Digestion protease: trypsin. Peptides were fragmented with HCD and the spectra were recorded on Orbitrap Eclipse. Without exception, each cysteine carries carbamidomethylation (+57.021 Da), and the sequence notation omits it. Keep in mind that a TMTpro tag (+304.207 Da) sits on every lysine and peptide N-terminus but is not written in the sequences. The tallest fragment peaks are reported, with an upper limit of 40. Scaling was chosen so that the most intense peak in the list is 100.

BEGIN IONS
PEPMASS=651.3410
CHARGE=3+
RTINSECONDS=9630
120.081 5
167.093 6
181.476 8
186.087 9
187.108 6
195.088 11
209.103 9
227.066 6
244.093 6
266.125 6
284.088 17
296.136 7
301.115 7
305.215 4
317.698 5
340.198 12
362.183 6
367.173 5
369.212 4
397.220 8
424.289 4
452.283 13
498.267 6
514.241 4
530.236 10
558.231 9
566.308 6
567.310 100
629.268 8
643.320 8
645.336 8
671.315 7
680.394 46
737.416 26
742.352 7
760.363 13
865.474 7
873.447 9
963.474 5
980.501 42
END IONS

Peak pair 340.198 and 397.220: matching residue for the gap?
The observed gap, 57.022, agrees with the residue mass of glycine (G), 57.021.

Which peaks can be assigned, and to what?
y_3 at 340.20, y_4 at 397.22, y_5 at 498.27, y_6 at 645.34, y_7 at 760.36, y_8 at 873.45, b_1 at 452.28, b_2 at 567.31, b_3 at 680.39, b_4 at 737.42, b_5 at 865.47, b_6 at 980.50, y_7-H2O at 742.35, b_6-NH3 at 963.47, a_1 at 424.29, internal GH-CO at 167.09, internal GQ at 186.09, internal GH at 195.09, internal HA at 209.10, internal QD at 244.09, internal GHA at 266.13, internal TGH at 296.14, internal GQD at 301.12, internal TGHA at 367.17, F immonium at 120.08, intact tag at 305.22

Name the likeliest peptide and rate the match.
FDLGQDVIDFTGHAL (confidence 0.99)

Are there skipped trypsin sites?
It has none.